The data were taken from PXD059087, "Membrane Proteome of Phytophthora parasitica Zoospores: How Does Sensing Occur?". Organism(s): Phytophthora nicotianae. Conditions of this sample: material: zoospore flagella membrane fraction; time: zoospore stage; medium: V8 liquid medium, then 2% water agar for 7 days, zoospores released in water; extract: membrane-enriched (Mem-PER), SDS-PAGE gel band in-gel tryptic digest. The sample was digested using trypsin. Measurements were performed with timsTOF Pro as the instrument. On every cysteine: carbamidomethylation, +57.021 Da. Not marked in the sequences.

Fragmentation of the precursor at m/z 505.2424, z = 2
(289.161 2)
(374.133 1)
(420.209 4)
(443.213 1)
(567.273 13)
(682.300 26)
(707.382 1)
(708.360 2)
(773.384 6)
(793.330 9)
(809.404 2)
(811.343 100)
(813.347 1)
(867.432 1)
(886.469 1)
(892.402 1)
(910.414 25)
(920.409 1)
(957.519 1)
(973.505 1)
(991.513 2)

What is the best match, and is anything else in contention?
* VVEDFMNR, probability 99%

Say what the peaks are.
289.161: y2, 420.209: y3, 443.213: b4, 567.273: y4, 682.300: y5, 793.330: y6-H2O, 811.343: y6, 892.402: y7-H2O, 910.414: y7

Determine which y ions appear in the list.
y2, y3, y4, y5, y6 and y7.

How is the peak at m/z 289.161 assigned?
mz=289.161; ion=y2; description=the last 2 residues (NR), charge 1+